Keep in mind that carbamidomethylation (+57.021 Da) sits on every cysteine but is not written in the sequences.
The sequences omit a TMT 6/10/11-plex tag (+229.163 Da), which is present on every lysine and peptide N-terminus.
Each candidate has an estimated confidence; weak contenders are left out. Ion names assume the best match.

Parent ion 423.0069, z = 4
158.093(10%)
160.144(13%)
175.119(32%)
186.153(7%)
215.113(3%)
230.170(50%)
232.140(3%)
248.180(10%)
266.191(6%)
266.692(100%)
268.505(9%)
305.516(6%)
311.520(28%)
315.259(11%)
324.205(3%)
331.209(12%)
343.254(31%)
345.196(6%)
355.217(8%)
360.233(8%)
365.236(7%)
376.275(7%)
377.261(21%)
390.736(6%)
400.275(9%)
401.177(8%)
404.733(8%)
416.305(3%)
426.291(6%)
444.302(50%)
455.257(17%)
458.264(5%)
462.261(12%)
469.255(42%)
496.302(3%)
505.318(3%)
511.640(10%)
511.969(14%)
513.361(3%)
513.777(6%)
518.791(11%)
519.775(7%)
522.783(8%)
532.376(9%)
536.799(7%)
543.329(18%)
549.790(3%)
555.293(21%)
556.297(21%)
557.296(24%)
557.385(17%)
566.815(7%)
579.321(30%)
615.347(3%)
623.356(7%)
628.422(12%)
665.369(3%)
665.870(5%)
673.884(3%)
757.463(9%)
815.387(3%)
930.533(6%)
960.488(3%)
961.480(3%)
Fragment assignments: [(158.093, "y1-NH3"), (175.119, "y1"), (230.170, "whole tag"), (266.692, "y2++"), (268.505, "y4+++"), (311.520, "y5+++"), (315.259, "a1"), (324.205, "y3++"), (343.254, "b1"), (401.177, "internal ERD"), (416.305, "a2"), (426.291, "b2-H2O"), (444.302, "b2"), (458.264, "y5-NH3++"), (522.783, "y6-NH3++"), (532.376, "y2"), (557.385, "b3"), (566.815, "y7++"), (579.321, "b8++"), (623.356, "y8++"), (628.422, "b4"), (665.369, "y9-NH3++"), (665.870, "y9-NH3++ M+1"), (673.884, "y9++"), (757.463, "b5")]
Candidate peptides: {"LTIAEERDKR": 0.99}
Modified residues: only the fixed ones | Chemical formula: C67[13C]8H131N19[15N]2O22 | Explained intensity: 55%

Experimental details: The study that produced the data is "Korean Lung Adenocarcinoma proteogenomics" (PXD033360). The sample analysed here came from Homo sapiens. The sample: material: lung tissue; clinical group: never-smoker lung adenocarcinoma without EGFR or ALK alteration; extract: tryptic peptides, high-pH reversed-phase fraction, global proteome; fraction: 23. Protease used: trypsin. Recorded with HCD fragmentation (instrument: Q Exactive).